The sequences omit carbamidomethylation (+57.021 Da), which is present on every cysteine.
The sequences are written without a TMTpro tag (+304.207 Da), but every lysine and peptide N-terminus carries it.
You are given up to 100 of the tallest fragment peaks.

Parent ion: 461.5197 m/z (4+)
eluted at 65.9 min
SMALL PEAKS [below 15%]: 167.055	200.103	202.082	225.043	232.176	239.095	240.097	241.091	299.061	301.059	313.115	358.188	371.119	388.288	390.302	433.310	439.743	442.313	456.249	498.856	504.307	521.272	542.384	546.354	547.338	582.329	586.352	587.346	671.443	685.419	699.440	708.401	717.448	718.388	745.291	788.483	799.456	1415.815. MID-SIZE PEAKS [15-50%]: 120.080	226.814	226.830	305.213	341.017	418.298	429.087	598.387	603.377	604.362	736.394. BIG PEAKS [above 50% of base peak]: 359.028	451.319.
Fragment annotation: 451.319 = y1 +K, 598.387 = y2 +F, 685.419 = y3 +S, 799.456 = y4 +N, 418.298 = b1 +L, 547.338 = b2 +Q[Deamidated], 604.362 = b3 +G, 717.448 = b4 +I, 788.483 = b5 +A, 433.310 = y1-H2O, 586.352 = b3-H2O, 699.440 = b4-H2O, 390.302 = a1, 120.080 = immonium F, 305.213 = whole tag
Assignment: LQ[Deamidated]GIAQQNSFK [confident, 98%]
Modifications: deamidation on Q2
Monoisotopic mass: 1842.0496 Da
Explained intensity: 41%
Cleavages seen: 9 of 10
Observed mass: 1842.050 Da

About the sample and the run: The peptides come from proteins digested with trypsin. MS used: Orbitrap Fusion Lumos.